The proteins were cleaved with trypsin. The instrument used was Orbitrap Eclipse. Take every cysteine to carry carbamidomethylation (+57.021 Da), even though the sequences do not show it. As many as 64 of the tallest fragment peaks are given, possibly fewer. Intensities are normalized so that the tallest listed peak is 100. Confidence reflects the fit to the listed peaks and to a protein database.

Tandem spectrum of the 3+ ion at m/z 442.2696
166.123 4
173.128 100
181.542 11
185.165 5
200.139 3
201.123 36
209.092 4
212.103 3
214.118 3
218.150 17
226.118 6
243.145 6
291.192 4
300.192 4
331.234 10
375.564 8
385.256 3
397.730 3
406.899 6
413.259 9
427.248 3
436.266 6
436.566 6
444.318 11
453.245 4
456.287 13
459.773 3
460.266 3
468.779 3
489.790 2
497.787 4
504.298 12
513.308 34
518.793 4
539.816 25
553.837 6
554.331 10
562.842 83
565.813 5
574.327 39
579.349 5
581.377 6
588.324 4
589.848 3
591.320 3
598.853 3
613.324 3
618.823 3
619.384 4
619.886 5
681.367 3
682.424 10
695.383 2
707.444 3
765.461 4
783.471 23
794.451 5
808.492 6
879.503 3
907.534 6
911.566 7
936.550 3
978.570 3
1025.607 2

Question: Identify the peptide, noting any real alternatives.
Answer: SLVNKTTHLIAK, confident, 99%

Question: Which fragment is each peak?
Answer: 173.128 (a2+), 562.842 (y10++), 201.123 (b2+), 513.308 (y9++), 783.471 (y7+), 218.150 (y2+), 456.287 (y8++), 504.298 (y9-H2O++), 444.318 (y4+), 554.331 (b10++), 682.424 (y6+), 331.234 (y3+), 413.259 (y11+++), 375.564 (y10+++), 911.566 (y8+), 581.377 (y5+), 436.266 (parent-H2O+++), 553.837 (y10-H2O++), 243.145 (NK internal), 619.886 (y11++ isotope), 291.192 (y5++), 453.245 (TTHL internal), 619.384 (y11++), 300.192 (b3+), 497.787 (b9++), 765.461 (y7-H2O+), 166.123 (y3++), 214.118 (VN internal), 200.139 (y2-H2O+), 589.848 (b11++), 1025.607 (y9+)